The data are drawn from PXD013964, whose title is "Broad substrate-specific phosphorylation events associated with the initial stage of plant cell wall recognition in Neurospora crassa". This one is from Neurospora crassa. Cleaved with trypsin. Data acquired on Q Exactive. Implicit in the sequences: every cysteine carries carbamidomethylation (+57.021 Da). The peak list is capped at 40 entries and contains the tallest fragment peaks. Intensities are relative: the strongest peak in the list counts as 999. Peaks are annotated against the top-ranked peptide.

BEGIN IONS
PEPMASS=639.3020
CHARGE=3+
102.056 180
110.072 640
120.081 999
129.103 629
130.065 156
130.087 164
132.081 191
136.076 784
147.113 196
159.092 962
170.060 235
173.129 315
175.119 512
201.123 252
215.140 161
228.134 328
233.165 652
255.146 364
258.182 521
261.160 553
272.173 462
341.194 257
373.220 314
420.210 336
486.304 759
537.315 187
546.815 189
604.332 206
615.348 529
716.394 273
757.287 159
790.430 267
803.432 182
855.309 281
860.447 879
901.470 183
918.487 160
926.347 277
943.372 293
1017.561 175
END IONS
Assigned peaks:
ion	m/z
imm E	102.056
imm H	110.072
imm F	120.081
imm W	159.092
y1	175.119
internal-LT	215.140
y2-NH3	255.146
y2	272.173
y3	373.220
y4	486.304
y5	615.348
y6	716.394
y7	803.432
b7-NH3	855.309
y8	860.447
b8-NH3	926.347
b8	943.372
Suggested sequence: WNGFHDDAIGSTELTPR - near certain, 99%
PTMs: none; Formula: C84H122N24O28; Calculated monoisotopic mass: 1914.8860 Da; Mass error: -1.0 ppm; Share of listed intensity explained: 53%; From protein: P-loop containing nucleoside triphosphate hydrolase protein (NCU00102, Q7RYM6); Protein's organism: Neurospora crassa; Neutral mass: 1914.884 Da